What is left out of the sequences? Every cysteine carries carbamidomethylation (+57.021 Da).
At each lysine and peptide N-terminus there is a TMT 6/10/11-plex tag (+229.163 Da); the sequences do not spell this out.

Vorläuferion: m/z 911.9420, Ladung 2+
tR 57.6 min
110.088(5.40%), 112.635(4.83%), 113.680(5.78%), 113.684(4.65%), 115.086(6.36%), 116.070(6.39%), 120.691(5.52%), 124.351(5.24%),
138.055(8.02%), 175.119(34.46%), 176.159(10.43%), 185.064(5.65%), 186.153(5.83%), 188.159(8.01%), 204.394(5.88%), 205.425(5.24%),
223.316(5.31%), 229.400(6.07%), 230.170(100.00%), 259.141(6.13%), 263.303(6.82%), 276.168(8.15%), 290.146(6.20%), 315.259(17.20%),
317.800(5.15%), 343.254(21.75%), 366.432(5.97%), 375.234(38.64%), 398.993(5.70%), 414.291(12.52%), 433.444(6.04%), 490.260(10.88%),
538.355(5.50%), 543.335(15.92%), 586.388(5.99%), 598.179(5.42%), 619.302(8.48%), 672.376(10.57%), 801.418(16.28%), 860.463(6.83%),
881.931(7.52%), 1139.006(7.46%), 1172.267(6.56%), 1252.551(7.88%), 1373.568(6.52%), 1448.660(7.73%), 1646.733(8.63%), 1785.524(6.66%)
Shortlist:
  LAEEESCREDVTR 0.99
Modifications: only the fixed ones; Chemical formula: C70[13C]4H124N21[15N]O29S; Error: -1.9 ppm; Protein match: Golgi apparatus protein 1 (GLG1, Q92896); Location: 112-124; Protein's organism: Homo sapiens; Residues the ladder does not order: S6-R8
Fragment annotation:
- y1, 175.119
- tag ion, 230.170
- y2-NH3, 259.141
- y2, 276.168
- a1, 315.259
- b1, 343.254
- y3, 375.234
- b2, 414.291
- y4, 490.260
- b3, 543.335
- y5, 619.302
- b4, 672.376
- b5, 801.418
- b10, 1448.660

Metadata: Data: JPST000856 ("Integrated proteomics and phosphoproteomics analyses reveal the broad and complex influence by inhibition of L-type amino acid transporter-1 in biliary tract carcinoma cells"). Source species: Homo sapiens. Recorded for this sample: strain: KKU-213; material: biliary tract cancer cells; extract: whole proteome. The digest was prepared with trypsin. Data acquired on Q Exactive.